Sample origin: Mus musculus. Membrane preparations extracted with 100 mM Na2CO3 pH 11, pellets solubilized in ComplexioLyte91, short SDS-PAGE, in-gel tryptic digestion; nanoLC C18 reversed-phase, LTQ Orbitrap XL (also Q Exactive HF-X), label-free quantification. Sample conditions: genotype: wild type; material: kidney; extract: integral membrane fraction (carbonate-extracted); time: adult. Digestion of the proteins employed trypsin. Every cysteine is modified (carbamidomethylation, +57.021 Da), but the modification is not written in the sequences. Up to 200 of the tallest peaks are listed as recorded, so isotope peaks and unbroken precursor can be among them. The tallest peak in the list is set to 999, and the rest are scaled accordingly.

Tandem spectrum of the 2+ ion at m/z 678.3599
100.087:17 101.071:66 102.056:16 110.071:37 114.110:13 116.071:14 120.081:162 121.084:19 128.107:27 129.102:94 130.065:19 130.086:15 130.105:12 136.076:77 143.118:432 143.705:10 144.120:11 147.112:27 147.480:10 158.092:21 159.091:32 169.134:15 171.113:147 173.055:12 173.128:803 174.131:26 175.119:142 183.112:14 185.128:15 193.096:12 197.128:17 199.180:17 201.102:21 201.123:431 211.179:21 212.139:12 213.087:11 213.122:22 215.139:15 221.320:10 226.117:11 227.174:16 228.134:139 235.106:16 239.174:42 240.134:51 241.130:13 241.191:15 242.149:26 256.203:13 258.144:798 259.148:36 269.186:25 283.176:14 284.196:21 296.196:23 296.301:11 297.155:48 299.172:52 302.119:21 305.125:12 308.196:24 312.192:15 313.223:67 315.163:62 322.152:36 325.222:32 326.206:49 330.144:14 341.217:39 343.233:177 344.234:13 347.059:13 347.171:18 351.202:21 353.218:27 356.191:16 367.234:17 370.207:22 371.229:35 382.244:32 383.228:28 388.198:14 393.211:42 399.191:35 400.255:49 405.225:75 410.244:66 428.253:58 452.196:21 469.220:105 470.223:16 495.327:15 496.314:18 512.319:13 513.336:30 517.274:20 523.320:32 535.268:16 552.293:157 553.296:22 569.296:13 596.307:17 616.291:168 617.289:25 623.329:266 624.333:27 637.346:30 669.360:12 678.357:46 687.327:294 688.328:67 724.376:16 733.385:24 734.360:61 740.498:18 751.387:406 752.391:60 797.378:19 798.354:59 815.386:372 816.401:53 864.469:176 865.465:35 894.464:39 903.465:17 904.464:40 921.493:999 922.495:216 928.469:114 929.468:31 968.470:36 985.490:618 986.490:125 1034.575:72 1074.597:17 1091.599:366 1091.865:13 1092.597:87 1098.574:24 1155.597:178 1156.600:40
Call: SLGIGLQAFFM[Oxidation]R
Confidence: 99%
Competing matches: none
Mods: oxidation on M11
Formula: C62H98N16O16S
Calculated monoisotopic mass: 1354.7067 Da
Explained intensity: 83%
Protein match: Solute carrier organic anion transporter family member 1A6 (Slco1a6, Q99J94)
Residues: 545-556
Stretches of unproven order: S1-L2
Peak labels: 921.493 is y8-CH4SO | 173.128 is a2 | 258.144 is b3 | 985.490 is y8 | 143.118 is internal LG-CO | 201.123 is b2 | 751.387 is y6-CH4SO | 815.386 is y6 | 1091.599 is y10-CH4SO | 687.327 is y5 | 623.329 is y5-CH4SO | 922.495 is y8-CH4SO M+1 | 1155.597 is y10 | 343.233 is a4 | 864.469 is y7-CH4SO | 616.291 is y4 | 120.081 is immonium F | 552.293 is y4-CH4SO | 171.113 is internal LG | 175.119 is y1 | 228.134 is internal GIG | 986.490 is y8 M+1 | 928.469 is y7 | 469.220 is y3 | 1092.597 is y10-CH4SO M+1 | 405.225 is y3-CH4SO | 1034.575 is y9-CH4SO | 688.328 is y5 M+1 | 101.071 is immonium Q | 410.244 is b5-H2O | 752.391 is y6-CH4SO M+1 | 798.354 is y6-NH3 | 428.253 is b5 | 299.172 is internal GLQ | 240.134 is b3-H2O | 400.255 is a5 | 678.357 is precursor^2 | 1156.600 is y10 M+1 | 341.217 is internal LGIG | 968.470 is y8-NH3 | 322.152 is y2 | 259.148 is b3 M+1 | 371.229 is b4 | 865.465 is y7-CH4SO M+1 | 523.320 is b6-H2O | 929.468 is y7 M+1 | 624.333 is y5-CH4SO M+1 | 353.218 is b4-H2O | 242.149 is internal LQ | 174.131 is a2 M+1 | 617.289 is y4 M+1 | 1098.574 is y9 | 553.296 is y4-CH4SO M+1 | 370.207 is internal GLQA | 284.196 is internal LGI | 452.196 is y3-NH3 | 158.092 is y1-NH3 | 121.084 is immonium F M+1 | 347.171 is internal QAF | 470.223 is y3 M+1 | 183.112 is b2-H2O | 344.234 is a4 M+1 | 305.125 is y2-NH3 | 669.360 is precursor-H2O^2 | 144.120 is internal LG-CO M+1